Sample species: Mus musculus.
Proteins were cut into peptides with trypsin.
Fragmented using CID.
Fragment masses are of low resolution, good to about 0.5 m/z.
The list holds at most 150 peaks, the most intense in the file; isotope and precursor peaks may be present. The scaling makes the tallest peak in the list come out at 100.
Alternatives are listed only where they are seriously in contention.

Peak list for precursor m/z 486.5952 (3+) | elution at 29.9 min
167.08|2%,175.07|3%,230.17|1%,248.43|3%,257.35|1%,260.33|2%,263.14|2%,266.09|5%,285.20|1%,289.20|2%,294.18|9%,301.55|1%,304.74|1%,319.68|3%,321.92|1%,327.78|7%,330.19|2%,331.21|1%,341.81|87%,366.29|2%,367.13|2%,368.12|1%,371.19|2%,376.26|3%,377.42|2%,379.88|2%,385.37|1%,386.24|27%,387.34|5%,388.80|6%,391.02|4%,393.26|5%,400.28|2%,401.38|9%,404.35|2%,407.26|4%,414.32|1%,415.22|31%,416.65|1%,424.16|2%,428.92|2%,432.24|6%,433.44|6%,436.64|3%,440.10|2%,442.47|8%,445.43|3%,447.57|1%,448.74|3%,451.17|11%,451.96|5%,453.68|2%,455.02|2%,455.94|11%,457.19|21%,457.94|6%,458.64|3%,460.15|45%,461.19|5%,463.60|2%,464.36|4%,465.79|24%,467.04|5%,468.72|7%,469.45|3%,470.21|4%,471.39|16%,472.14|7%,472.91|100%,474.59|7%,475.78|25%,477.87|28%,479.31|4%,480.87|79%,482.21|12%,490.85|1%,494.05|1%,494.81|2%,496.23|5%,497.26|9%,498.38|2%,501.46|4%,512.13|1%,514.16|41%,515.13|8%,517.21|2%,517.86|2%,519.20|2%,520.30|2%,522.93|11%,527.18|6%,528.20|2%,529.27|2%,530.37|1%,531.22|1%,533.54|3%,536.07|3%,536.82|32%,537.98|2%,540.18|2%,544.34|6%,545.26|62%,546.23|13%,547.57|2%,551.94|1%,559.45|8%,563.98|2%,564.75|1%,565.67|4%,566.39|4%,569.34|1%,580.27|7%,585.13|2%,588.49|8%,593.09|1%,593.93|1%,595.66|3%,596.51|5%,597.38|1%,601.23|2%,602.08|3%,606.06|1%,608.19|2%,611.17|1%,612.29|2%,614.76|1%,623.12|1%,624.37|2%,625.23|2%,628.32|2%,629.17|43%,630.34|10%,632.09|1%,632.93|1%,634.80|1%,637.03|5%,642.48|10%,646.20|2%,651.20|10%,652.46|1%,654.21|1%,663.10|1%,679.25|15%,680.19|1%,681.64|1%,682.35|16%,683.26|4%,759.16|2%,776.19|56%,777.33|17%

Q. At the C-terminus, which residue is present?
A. That is arginine (R).

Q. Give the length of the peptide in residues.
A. Number of residues: 10.

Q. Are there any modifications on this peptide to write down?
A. Modified: yes (a TMT 6/10/11-plex tag on the N-terminus).

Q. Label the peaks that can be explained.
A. 175.07 y1 +R, 386.24 y3 +PN, 514.16 y4 +Q, 629.17 y5 +D, 776.19 y6 +F, 457.19 y7 2+ +H, 432.24 b2 +(+229.16)-TT, 545.26 b3 +L, 682.35 b4 +H, 341.81 b4 2+, 415.22 b5 2+ +F, 472.91 b6 2+ +D, 536.82 b7 2+ +Q, 642.48 b9 2+ +PN, 480.87 precursor-H2O 3+, 387.34 y3 M+1, 515.13 y4 M+1, 546.23 b3 M+1, 630.34 y5 M+1, 683.26 b4 M+1, 777.33 y6 M+1

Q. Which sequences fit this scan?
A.
1. (+229.16)-TTLHFDQPNR (secure, 99%)